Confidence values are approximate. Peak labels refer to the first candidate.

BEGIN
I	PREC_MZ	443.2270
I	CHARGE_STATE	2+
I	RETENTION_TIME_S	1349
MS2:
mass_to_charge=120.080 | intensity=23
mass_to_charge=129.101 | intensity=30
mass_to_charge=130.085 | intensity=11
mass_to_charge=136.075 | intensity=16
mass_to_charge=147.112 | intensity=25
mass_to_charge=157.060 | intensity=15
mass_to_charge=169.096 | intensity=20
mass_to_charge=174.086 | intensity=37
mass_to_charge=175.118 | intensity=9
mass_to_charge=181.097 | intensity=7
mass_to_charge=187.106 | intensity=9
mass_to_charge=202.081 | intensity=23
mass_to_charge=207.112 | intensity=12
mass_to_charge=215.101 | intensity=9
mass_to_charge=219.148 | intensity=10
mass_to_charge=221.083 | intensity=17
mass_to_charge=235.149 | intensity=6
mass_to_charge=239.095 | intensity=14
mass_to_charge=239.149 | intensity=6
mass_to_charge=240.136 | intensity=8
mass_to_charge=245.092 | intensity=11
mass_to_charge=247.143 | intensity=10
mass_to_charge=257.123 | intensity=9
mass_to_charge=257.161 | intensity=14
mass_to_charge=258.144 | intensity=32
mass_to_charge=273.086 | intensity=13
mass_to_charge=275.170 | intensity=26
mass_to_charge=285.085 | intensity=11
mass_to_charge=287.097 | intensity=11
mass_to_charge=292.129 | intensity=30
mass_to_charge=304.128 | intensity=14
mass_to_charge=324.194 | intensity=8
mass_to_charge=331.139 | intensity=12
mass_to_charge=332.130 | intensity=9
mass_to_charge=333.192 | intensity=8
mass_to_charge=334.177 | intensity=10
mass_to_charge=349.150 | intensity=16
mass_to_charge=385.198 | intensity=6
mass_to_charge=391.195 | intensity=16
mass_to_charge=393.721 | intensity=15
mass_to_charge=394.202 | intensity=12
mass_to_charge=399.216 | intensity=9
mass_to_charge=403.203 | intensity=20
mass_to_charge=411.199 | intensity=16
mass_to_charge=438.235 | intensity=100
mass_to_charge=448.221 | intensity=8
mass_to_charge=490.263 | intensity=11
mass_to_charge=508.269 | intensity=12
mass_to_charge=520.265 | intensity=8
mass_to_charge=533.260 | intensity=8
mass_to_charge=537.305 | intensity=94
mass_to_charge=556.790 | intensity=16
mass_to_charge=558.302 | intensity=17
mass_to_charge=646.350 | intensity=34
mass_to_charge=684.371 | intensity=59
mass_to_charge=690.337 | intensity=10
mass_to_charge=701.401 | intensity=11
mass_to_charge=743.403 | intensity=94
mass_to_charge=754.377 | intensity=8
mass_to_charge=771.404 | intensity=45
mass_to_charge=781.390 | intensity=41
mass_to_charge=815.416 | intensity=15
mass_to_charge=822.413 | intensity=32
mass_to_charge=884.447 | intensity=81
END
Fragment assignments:
mz,ion
147.112,y1 +K
275.170,y2 +Q
438.235,y3 +Y
537.305,y4 +V
684.371,y5 +F
771.404,y6 +S
202.081,b2 +NS
349.150,b3 +F
448.221,b4 +V
129.101,y1-H2O
130.085,y1-NH3
257.161,y2-H2O
258.144,y2-NH3
334.177,y5-NH3^2
754.377,y6-NH3
331.139,b3-H2O
332.130,b3-NH3
174.086,a2
219.148,FV-CO internal
247.143,FV internal
292.129,YQ internal
391.195,VYQ internal
120.080,immonium F
136.075,immonium Y
Match: NSFVYQK
Match probability: 0.99
Modified residues: none
Chemical formula: C41H60N10O12
Calculated mass: 884.4392 Da
Explained intensity: 49%
Bond coverage: 6 of 6
Protein's organism: Drosophila melanogaster
Observed mass: 884.439 Da
Order taken from the database: none

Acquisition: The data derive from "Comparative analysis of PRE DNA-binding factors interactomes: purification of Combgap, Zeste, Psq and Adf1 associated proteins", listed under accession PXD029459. The biological source of the sample is Drosophila melanogaster. Sample conditions: strain: S2 cells; material: nuclear extract; extract: immunoprecipitation eluate. Protease used: trypsin. Instrument used: Orbitrap Fusion Lumos.